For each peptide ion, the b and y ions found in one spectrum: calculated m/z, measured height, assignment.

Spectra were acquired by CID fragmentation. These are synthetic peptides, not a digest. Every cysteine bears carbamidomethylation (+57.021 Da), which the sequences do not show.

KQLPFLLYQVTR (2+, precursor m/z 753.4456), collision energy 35
```text
m=257.161 h=2 "b2"
m=276.167 h=1 "y2"
m=364.229 h=1 "b6++"
m=370.245 h=11 "b3"
m=375.235 h=1 "y3"
m=390.224 h=1 "y6++"
m=467.298 h=1 "b4"
m=502.302 h=1 "b8++"
m=503.294 h=5 "y4"
m=520.300 h=1 "y8++"
m=566.332 h=1 "b9++"
m=568.827 h=8 "y9++"
m=614.366 h=2 "b5"
m=625.369 h=7 "y10++"
m=666.357 h=17 "y5"
m=666.390 h=17 "b11++"
m=689.398 h=2 "y11++"
m=727.450 h=5 "b6"
m=779.441 h=15 "y6"
m=840.534 h=5 "b7"
m=892.525 h=9 "y7"
m=1003.598 h=2 "b8"
m=1039.594 h=6 "y8"
m=1131.656 h=1 "b9"
m=1136.646 h=100 "y9"
m=1230.724 h=1 "b10"
m=1249.730 h=27 "y10"
m=1331.772 h=1 "b11"
m=1377.789 h=10 "y11"
```

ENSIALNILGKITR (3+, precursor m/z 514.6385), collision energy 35
```text
m=175.119 h=1 "y1"
m=195.129 h=1 "y3++"
m=244.093 h=3 "b2"
m=259.176 h=1 "y4++"
m=276.167 h=1 "y2"
m=287.687 h=18 "y5++"
m=331.125 h=1 "b3"
m=344.229 h=3 "y6++"
m=389.251 h=4 "y3"
m=400.771 h=5 "y7++"
m=444.209 h=1 "b4"
m=457.793 h=25 "y8++"
m=515.246 h=1 "b5"
m=517.346 h=1 "y4"
m=549.853 h=100 "y10++"
m=574.367 h=8 "y5"
m=577.332 h=1 "b11++"
m=606.395 h=18 "y11++"
m=628.330 h=1 "b6"
m=649.911 h=22 "y12++"
m=684.398 h=1 "b13++"
m=687.451 h=6 "y6"
m=706.933 h=1 "y13++"
m=742.373 h=1 "b7"
m=800.535 h=3 "y7"
m=855.457 h=1 "b8"
m=914.578 h=1 "y8"
```

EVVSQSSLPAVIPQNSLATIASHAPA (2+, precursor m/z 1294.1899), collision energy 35
```text
m=395.204 h=1 "y4"
m=415.219 h=1 "b4"
m=482.236 h=1 "y5"
m=543.277 h=1 "b5"
m=553.273 h=4 "y6"
m=630.309 h=1 "b6"
m=640.833 h=1 "y13++"
m=666.357 h=1 "y7"
m=689.360 h=1 "y14++"
m=717.341 h=1 "b7"
m=745.902 h=1 "y15++"
m=767.405 h=3 "y8"
m=795.436 h=4 "y16++"
m=830.425 h=10 "b8"
m=838.442 h=2 "y9"
m=879.481 h=2 "y18++"
m=927.478 h=1 "b9"
m=936.023 h=1 "y19++"
m=951.526 h=2 "y10"
m=979.539 h=1 "y20++"
m=998.515 h=3 "b10"
m=1038.558 h=2 "y11"
m=1087.084 h=2 "y22++"
m=1097.584 h=8 "b11"
m=1152.601 h=3 "y12"
m=1165.621 h=1 "b23++"
m=1180.134 h=1 "y24++"
m=1201.140 h=2 "b24++"
m=1210.668 h=17 "b12"
m=1229.669 h=3 "y25++"
m=1249.666 h=4 "b25++"
m=1280.659 h=1 "y13"
m=1307.721 h=1 "b13"
m=1377.712 h=100 "y14"
m=1435.779 h=1 "b14"
m=1490.796 h=33 "y15"
m=1549.822 h=1 "b15"
m=1589.865 h=6 "y16"
m=1636.854 h=1 "b16"
m=1660.902 h=2 "y17"
m=1749.938 h=1 "b17"
m=1757.954 h=53 "y18"
m=1820.975 h=1 "b18"
m=1871.039 h=3 "y19"
m=1922.023 h=1 "b19"
m=1958.071 h=2 "y20"
```

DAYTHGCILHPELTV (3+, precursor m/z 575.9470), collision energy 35
```text
m=187.071 h=1 "b2"
m=219.134 h=3 "y2"
m=294.624 h=1 "b5++"
m=323.135 h=1 "b6++"
m=332.218 h=1 "y3"
m=348.190 h=1 "y6++"
m=350.135 h=1 "b3"
m=403.150 h=1 "b7++"
m=451.182 h=1 "b4"
m=459.692 h=2 "b8++"
m=461.261 h=1 "y4"
m=461.274 h=1 "y8++"
m=541.289 h=1 "y9++"
m=558.313 h=6 "y5"
m=588.241 h=1 "b5"
m=633.290 h=1 "b11++"
m=638.329 h=1 "y11++"
m=645.263 h=1 "b6"
m=688.853 h=2 "y12++"
m=695.372 h=1 "y6"
m=697.812 h=2 "b12++"
m=754.354 h=23 "b13++"
m=770.385 h=5 "y13++"
m=804.877 h=72 "b14++"
m=805.293 h=72 "b7"
m=805.903 h=100 "y14++"
m=808.456 h=1 "y7"
m=918.377 h=1 "b8"
m=921.540 h=1 "y8"
m=1031.462 h=1 "b9"
m=1081.571 h=1 "y9"
m=1138.593 h=1 "y10"
m=1168.520 h=1 "b10"
```

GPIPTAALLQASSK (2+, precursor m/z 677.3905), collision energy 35
```text
m=234.145 h=1 "y2"
m=268.166 h=11 "b3"
m=321.177 h=3 "y3"
m=365.218 h=1 "b4"
m=392.214 h=4 "y4"
m=466.266 h=1 "b5"
m=495.285 h=1 "y10++"
m=520.273 h=5 "y5"
m=537.303 h=7 "b6"
m=543.811 h=48 "y11++"
m=600.353 h=10 "y12++"
m=608.340 h=4 "b7"
m=633.357 h=8 "y6"
m=648.880 h=1 "y13++"
m=721.424 h=4 "b8"
m=746.441 h=6 "y7"
m=817.478 h=11 "y8"
m=834.508 h=5 "b9"
m=888.515 h=3 "y9"
m=962.567 h=3 "b10"
m=989.563 h=4 "y10"
m=1033.604 h=3 "b11"
m=1086.615 h=100 "y11"
m=1120.636 h=3 "b12"
m=1199.699 h=1 "y12"
m=1207.668 h=1 "b13"
```

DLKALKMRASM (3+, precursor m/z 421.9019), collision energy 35
```text
m=150.058 h=10 "y1"
m=179.110 h=1 "b3++"
m=214.629 h=1 "b4++"
m=229.118 h=13 "b2"
m=232.618 h=1 "y4++"
m=237.090 h=4 "y2"
m=271.171 h=1 "b5++"
m=298.138 h=14 "y5++"
m=308.127 h=2 "y3"
m=335.218 h=2 "b6++"
m=357.213 h=5 "b3"
m=362.186 h=19 "y6++"
m=400.739 h=12 "b7++"
m=418.728 h=1 "y7++"
m=428.250 h=10 "b4"
m=454.246 h=100 "y8++"
m=464.229 h=24 "y4"
m=478.789 h=8 "b8++"
m=514.308 h=10 "b9++"
m=518.294 h=6 "y9++"
m=541.334 h=27 "b5"
m=557.824 h=33 "b10++"
m=574.836 h=15 "y10++"
m=595.269 h=89 "y5"
m=669.429 h=8 "b6"
m=723.364 h=10 "y6"
m=800.470 h=1 "b7"
m=836.448 h=4 "y7"
m=907.485 h=5 "y8"
m=1027.608 h=1 "b9"
```

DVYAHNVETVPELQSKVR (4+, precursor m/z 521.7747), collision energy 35
```text
m=175.119 h=1 "y1"
m=206.462 h=1 "y5+++"
m=215.103 h=4 "b2"
m=244.157 h=1 "y6+++"
m=245.161 h=1 "y4++"
m=274.187 h=1 "y2"
m=287.171 h=1 "y7+++"
m=293.635 h=1 "b5++"
m=309.190 h=1 "y5++"
m=319.522 h=2 "y8+++"
m=350.656 h=1 "b6++"
m=352.545 h=1 "y9+++"
m=365.732 h=1 "y6++"
m=378.166 h=1 "b3"
m=386.228 h=2 "y10+++"
m=400.190 h=1 "b7++"
m=402.282 h=1 "y3"
m=429.242 h=1 "y11+++"
m=430.253 h=1 "y7++"
m=449.203 h=1 "b4"
m=462.265 h=1 "y12+++"
m=464.712 h=3 "b8++"
m=489.314 h=1 "y4"
m=500.279 h=2 "y13+++"
m=515.235 h=1 "b9++"
m=528.314 h=1 "y9++"
m=545.965 h=2 "y14+++"
m=564.770 h=4 "b10++"
m=569.644 h=3 "y15+++"
m=578.838 h=5 "y10++"
m=586.262 h=1 "b5"
m=604.304 h=1 "b16+++"
m=613.296 h=1 "b11++"
m=617.373 h=1 "y5"
m=623.999 h=100 "y16+++"
m=637.327 h=1 "b17+++"
m=643.359 h=4 "y11++"
m=657.022 h=1 "y17+++"
m=677.817 h=1 "b12++"
m=692.893 h=1 "y12++"
m=700.305 h=1 "b6"
m=730.457 h=1 "y6"
m=734.359 h=1 "b13++"
m=798.389 h=1 "b14++"
m=799.373 h=1 "b7"
m=818.444 h=1 "y14++"
m=841.905 h=1 "b15++"
m=859.500 h=1 "y7"
m=928.416 h=1 "b8"
m=935.495 h=1 "y16++"
m=955.486 h=1 "b17++"
m=956.552 h=1 "y8"
m=985.029 h=1 "y17++"
m=1029.464 h=1 "b9"
m=1055.621 h=1 "y9"
m=1128.532 h=1 "b10"
```

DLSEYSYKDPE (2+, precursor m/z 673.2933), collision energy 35
```text
m=229.118 h=6 "b2"
m=245.113 h=53 "y2"
m=316.150 h=4 "b3"
m=326.153 h=1 "y5++"
m=360.140 h=23 "y3"
m=369.669 h=2 "y6++"
m=445.193 h=8 "b4"
m=451.201 h=2 "y7++"
m=488.235 h=29 "y4"
m=515.722 h=5 "y8++"
m=551.240 h=4 "b9++"
m=559.238 h=24 "y9++"
m=599.767 h=44 "b10++"
m=608.256 h=30 "b5"
m=615.780 h=17 "y10++"
m=651.298 h=37 "y5"
m=695.288 h=12 "b6"
m=738.330 h=43 "y6"
m=858.352 h=18 "b7"
m=901.394 h=40 "y7"
m=986.447 h=20 "b8"
m=1030.436 h=9 "y8"
m=1101.474 h=100 "b9"
m=1117.468 h=17 "y9"
m=1198.526 h=3 "b10"
m=1230.552 h=1 "y10"
```

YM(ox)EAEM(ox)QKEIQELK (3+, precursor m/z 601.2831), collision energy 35
```text
m=195.123 h=1 "y3++"
m=259.153 h=1 "y4++"
m=260.197 h=4 "y2"
m=311.106 h=7 "b2"
m=389.239 h=1 "y3"
m=440.149 h=3 "b3"
m=444.263 h=1 "y7++"
m=508.293 h=1 "y8++"
m=511.186 h=2 "b4"
m=517.298 h=1 "y4"
m=522.212 h=1 "b8++"
m=581.810 h=7 "y9++"
m=586.734 h=2 "b9++"
m=630.382 h=2 "y5"
m=640.228 h=2 "b5"
m=643.276 h=1 "b10++"
m=646.332 h=7 "y10++"
m=681.850 h=14 "y11++"
m=707.305 h=1 "b11++"
m=746.372 h=100 "y12++"
m=759.425 h=4 "y6"
m=771.826 h=6 "b12++"
m=819.889 h=20 "y13++"
m=828.368 h=1 "b13++"
m=887.520 h=1 "y7"
m=915.322 h=1 "b7"
m=1015.578 h=1 "y8"
m=1043.417 h=1 "b8"
m=1162.614 h=1 "y9"
m=1172.460 h=1 "b9"
m=1285.544 h=1 "b10"
m=1413.603 h=1 "b11"
m=1491.736 h=1 "y12"
```

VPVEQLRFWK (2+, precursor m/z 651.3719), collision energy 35
```text
m=197.128 h=2 "b2"
m=296.197 h=1 "b3"
m=333.192 h=3 "y2"
m=375.227 h=1 "y5++"
m=411.745 h=1 "b7++"
m=425.239 h=3 "b4"
m=439.256 h=1 "y6++"
m=480.261 h=5 "y3"
m=485.279 h=1 "b8++"
m=503.777 h=2 "y7++"
m=553.298 h=8 "b5"
m=553.311 h=8 "y8++"
m=578.319 h=3 "b9++"
m=601.838 h=100 "y9++"
m=636.362 h=7 "y4"
m=666.382 h=1 "b6"
m=749.446 h=8 "y5"
m=822.483 h=7 "b7"
m=877.504 h=11 "y6"
m=969.552 h=7 "b8"
m=1006.547 h=14 "y7"
m=1105.615 h=10 "y8"
m=1155.631 h=10 "b9"
m=1202.668 h=2 "y9"
```

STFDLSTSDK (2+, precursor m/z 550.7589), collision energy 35
```text
m=189.087 h=17 "b2"
m=262.140 h=2 "y2"
m=325.671 h=1 "y6++"
m=336.155 h=2 "b3"
m=349.172 h=6 "y3"
m=450.219 h=13 "y4"
m=451.182 h=12 "b4"
m=456.719 h=37 "y8++"
m=507.243 h=3 "y9++"
m=537.251 h=36 "y5"
m=564.266 h=11 "b5"
m=650.336 h=16 "y6"
m=651.298 h=10 "b6"
m=752.346 h=1 "b7"
m=765.362 h=34 "y7"
m=839.378 h=1 "b8"
m=912.431 h=100 "y8"
m=954.405 h=2 "b9"
m=1013.479 h=1 "y9"
```

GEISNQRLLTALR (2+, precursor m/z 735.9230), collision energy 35
```text
m=288.203 h=1 "y2"
m=300.155 h=1 "b3"
m=359.240 h=2 "y3"
m=387.187 h=1 "b4"
m=393.199 h=1 "b7++"
m=421.782 h=1 "y7++"
m=460.288 h=5 "y4"
m=485.811 h=1 "y8++"
m=501.230 h=1 "b5"
m=506.283 h=1 "b9++"
m=542.833 h=2 "y9++"
m=556.807 h=2 "b10++"
m=573.372 h=5 "y5"
m=586.349 h=3 "y10++"
m=592.325 h=1 "b11++"
m=629.289 h=1 "b6"
m=642.891 h=100 "y11++"
m=648.867 h=2 "b12++"
m=686.456 h=9 "y6"
m=707.412 h=7 "y12++"
m=785.390 h=3 "b7"
m=842.557 h=1 "y7"
m=898.474 h=2 "b8"
m=970.616 h=1 "y8"
m=1011.558 h=4 "b9"
m=1084.659 h=1 "y9"
m=1112.606 h=2 "b10"
m=1171.691 h=1 "y10"
m=1183.643 h=3 "b11"
m=1284.775 h=1 "y11"
m=1296.727 h=10 "b12"
```

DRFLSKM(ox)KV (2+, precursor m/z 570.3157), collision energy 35
```text
m=246.181 h=10 "y2"
m=261.159 h=1 "y4++"
m=272.135 h=6 "b2"
m=310.164 h=2 "b5++"
m=361.217 h=2 "y6++"
m=393.217 h=8 "y3"
m=419.204 h=3 "b3"
m=434.752 h=5 "y7++"
m=447.729 h=8 "b7++"
m=511.776 h=67 "b8++"
m=512.802 h=100 "y8++"
m=521.312 h=21 "y4"
m=532.288 h=7 "b4"
m=608.344 h=3 "y5"
m=619.320 h=3 "b5"
m=721.428 h=2 "y6"
m=747.415 h=32 "b6"
m=868.496 h=5 "y7"
m=894.450 h=10 "b7"
```

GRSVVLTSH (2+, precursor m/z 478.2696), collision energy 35
```text
m=156.077 h=62 "y1"
m=214.130 h=4 "b2"
m=229.124 h=1 "y4++"
m=243.109 h=33 "y2"
m=250.153 h=1 "b5++"
m=301.162 h=2 "b3"
m=306.695 h=1 "b6++"
m=328.192 h=1 "y6++"
m=344.156 h=27 "y3"
m=357.219 h=1 "b7++"
m=400.230 h=7 "b4"
m=449.759 h=1 "y8++"
m=457.241 h=24 "y4"
m=499.299 h=26 "b5"
m=556.309 h=8 "y5"
m=612.383 h=47 "b6"
m=655.377 h=2 "y6"
m=713.430 h=58 "b7"
m=742.409 h=7 "y7"
m=800.462 h=100 "b8"
```